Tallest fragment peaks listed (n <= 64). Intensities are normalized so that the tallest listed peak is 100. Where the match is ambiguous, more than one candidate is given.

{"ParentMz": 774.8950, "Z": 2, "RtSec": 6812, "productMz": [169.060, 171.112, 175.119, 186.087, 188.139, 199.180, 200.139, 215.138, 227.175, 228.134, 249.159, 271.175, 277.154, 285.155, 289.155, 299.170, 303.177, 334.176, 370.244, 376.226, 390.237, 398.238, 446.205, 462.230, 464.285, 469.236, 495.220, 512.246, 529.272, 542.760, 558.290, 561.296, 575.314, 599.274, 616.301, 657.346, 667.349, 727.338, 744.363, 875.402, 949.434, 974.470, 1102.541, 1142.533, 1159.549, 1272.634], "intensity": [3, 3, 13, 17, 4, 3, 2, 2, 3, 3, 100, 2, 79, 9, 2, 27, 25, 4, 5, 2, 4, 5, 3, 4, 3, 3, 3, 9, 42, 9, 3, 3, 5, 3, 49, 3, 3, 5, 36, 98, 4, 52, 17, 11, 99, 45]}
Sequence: YLIGQVMQSPEQR
Confidence in the match: very strong
Modifications: none
Elemental formula: C67H109N19O21S
Bonds covered: 9 of 12
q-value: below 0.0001
Taxon: Pseudomonas aeruginosa
Precursor neutral mass: 1547.775 Da
Stretches of unproven order: Y1-L2, G4-Q5, P10-E11
Ions assigned: 175.119 y1, 303.177 y2, 529.272 y4, 616.301 y5, 744.363 y6, 875.402 y7, 974.470 y8, 1159.549 y10, 1272.634 y11, 277.154 b2, 390.237 b3, 575.314 b5, 512.246 y4-NH3, 599.274 y5-NH3, 727.338 y6-NH3, 542.760 y9-H2O++, 1142.533 y10-NH3, 558.290 b5-NH3, 249.159 a2, 171.112 internal-IG, 186.087 internal-GQ, 199.180 internal-LI-CO, 200.139 internal-QV-CO, 227.175 internal-LI, 228.134 internal-QV, 285.155 internal-GQV, 299.170 internal-IGQ, 398.238 internal-IGQV, 446.205 internal-VMQS

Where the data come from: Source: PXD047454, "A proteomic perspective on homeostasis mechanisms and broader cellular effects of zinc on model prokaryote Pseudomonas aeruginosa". Source organism: Pseudomonas aeruginosa PAO1. Proteomic study of how zinc availability affects Pseudomonas aeruginosa, comparing cultures grown in M9 minimal medium with or without 14.2 µM added Zn2+. Strain MPAO1 and a cntM knockout unable to make the zinc-complexing metabolite pseudopaline were used, with biological triplicates analysed by both DDA and DIA. Sample details: material: cells; medium: M9 minimal medium; time: 16 h (mid-log phase). The protease used was trypsin. Measurements were performed with Q Exactive as the instrument.